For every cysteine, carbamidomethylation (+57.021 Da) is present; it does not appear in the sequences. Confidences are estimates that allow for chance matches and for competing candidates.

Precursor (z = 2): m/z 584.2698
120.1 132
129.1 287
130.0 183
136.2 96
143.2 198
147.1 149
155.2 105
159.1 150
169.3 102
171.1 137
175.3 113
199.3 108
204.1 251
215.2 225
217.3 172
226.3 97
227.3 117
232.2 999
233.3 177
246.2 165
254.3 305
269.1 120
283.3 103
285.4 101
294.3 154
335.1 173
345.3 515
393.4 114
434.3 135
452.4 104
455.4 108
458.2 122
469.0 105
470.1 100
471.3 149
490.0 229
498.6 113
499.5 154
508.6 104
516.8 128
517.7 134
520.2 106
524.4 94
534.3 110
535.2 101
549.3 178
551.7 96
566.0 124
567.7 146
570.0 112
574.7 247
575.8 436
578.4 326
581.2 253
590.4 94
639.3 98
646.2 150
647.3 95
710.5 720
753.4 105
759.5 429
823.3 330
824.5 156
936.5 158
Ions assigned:
- y(1) +R, 175.3
- y(2) +C, 335.1
- y(3) +V, 434.3
- y(4) +M(ox), 581.2
- y(5) +E, 710.5
- y(6) +L, 823.3
- y(7) +I, 936.5
- y(7)++, 469.0
- b(2) +AC, 232.2
- b(3) +I, 345.3
- b(4) +L, 458.2
- a(2), 204.1
- y(6) M+1, 824.5
Best candidate: ACILEM(ox)VCR (prob. 0.99)
Modifications: oxidation on M6 | Calculated monoisotopic mass: 1166.5246 Da | Error: +0.4 ppm | Explained intensity: 34% | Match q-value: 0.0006 | Protein match: Short-wave-sensitive opsin 1 (Opn1sw, P51491) | Protein positions: 310-318 | Organism: Mus musculus | Precursor neutral mass: 1166.525 Da

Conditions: The sample was taken from Mus musculus. Recorded for this sample: material: retina; genotype: RhoP23H/WT heterozygous; health: retinitis pigmentosa model (autosomal dominant). Digested with trypsin. Instrument: Orbitrap Fusion Lumos; fragmentation: HCD. Expect fragment mass errors of up to 0.5 m/z.